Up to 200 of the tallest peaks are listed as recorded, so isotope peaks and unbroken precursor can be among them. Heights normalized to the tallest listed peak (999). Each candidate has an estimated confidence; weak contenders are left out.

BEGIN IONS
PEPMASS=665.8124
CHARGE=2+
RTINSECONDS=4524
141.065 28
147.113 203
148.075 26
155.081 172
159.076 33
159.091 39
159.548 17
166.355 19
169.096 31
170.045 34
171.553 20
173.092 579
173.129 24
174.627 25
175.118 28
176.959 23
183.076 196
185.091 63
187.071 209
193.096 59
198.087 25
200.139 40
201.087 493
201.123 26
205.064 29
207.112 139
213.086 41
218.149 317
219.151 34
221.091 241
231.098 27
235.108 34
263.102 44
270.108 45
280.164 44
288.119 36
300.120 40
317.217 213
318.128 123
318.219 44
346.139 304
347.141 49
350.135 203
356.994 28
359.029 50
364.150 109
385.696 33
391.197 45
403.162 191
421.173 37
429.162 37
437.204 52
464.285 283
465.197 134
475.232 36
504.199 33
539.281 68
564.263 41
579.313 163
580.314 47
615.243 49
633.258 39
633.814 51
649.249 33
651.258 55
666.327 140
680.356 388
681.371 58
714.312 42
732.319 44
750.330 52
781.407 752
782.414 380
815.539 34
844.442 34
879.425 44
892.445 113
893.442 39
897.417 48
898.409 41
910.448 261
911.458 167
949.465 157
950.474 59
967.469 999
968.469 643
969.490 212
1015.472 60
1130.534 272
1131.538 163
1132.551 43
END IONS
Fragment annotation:
| m/z | ion |
|---|---|
| 147.113 | y1 |
| 218.149 | y2 |
| 317.217 | y3 |
| 464.285 | y4 |
| 579.313 | y5 |
| 680.356 | y6 |
| 781.407 | y7 |
| 910.448 | y8 |
| 967.469 | y9 |
| 1130.534 | y10 |
| 201.087 | b2 |
| 364.150 | b3 |
| 421.173 | b4 |
| 651.258 | b6 |
| 200.139 | y2-H2O |
| 201.123 | y2-NH3 |
| 892.445 | y8-H2O |
| 949.465 | y9-H2O |
| 475.232 | y9-H2O++ |
| 183.076 | b2-H2O |
| 346.139 | b3-H2O |
| 403.162 | b4-H2O |
| 173.092 | a2 |
| 159.076 | int GE-CO |
| 187.071 | int GE |
| 193.096 | int YG-CO |
| 207.112 | int AY-CO |
| 213.086 | int ET-H2O |
| 221.091 | int YG |
| 231.098 | int ET |
| 235.108 | int AY |
| 263.102 | int DF |
| 270.108 | int GET-H2O |
| 288.119 | int GET |
| 300.120 | int TTD-H2O |
| 318.128 | int TTD |
| 350.135 | int YGE |
| 465.197 | int TTDF |
| 219.151 | y2 13C |
| 318.219 | y3 13C |
| 347.141 | b3-H2O 13C |
| 580.314 | y5 13C |
| 782.414 | y7 13C |
| 893.442 | y8-H2O 13C |
| 911.458 | y8 13C |
| 950.474 | y9-H2O 13C |
| 968.469 | y9 13C |
| 1131.538 | y10 13C |
| 1132.551 | y10 13C2 |
Likeliest peptide: EAYGETTDFVAK
P(correct): 99%
Close rivals: nothing close
Cleavages seen: 10 of 11
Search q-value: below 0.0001
Protein: Phenylalanine 4-monooxygenase (B9G79_01815, A0A1Z3N4S2)

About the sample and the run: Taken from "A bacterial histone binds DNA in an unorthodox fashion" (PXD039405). Experimental condition: organism: Bdellovibrio bacteriovorus; material: cells; extract: whole cell extract; method: Q Exactive, HCD, 120 min gradient. Protease: trypsin. The peptide ions were fragmented by HCD.